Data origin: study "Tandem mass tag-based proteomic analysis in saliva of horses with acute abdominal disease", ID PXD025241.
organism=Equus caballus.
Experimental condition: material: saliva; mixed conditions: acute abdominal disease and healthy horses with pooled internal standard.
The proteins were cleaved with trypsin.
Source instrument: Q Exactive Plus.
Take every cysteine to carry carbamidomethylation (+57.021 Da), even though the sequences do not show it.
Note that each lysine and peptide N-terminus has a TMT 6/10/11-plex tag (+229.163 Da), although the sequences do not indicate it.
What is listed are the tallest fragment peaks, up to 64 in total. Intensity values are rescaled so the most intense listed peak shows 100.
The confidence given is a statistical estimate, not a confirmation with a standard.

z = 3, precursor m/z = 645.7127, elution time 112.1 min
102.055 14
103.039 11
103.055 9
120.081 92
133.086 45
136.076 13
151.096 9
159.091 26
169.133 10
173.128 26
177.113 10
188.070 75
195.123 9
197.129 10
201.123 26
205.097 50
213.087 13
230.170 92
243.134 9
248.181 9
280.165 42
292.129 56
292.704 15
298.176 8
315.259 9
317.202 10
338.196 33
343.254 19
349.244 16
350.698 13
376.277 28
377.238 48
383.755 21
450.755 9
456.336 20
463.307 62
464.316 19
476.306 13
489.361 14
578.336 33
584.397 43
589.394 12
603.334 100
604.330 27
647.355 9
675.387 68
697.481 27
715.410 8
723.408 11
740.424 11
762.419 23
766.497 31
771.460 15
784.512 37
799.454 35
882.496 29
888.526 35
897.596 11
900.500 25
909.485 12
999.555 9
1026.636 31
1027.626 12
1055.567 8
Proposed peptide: LLQLSLEFSPDSK
Probability: 99%
Alternative assignments: none found
Matched intensity: 41%
Bond coverage: 12 of 12
Neutral mass: 1934.116 Da
Order taken from the database: none
Annotated peaks: 230.170 -> tag ion, 120.081 -> imm(F), 675.387 -> y_4, 463.307 -> y_2, 584.397 -> b_3, 784.512 -> b_5, 338.196 -> y_4^2, 578.336 -> y_3, 1026.636 -> b_7, 766.497 -> b_5-H2O, 376.277 -> y_1, 697.481 -> b_4, 762.419 -> y_5, 456.336 -> b_2, 343.254 -> b_1, 102.055 -> imm(E), 909.485 -> y_6, 897.596 -> b_6, 315.259 -> a_1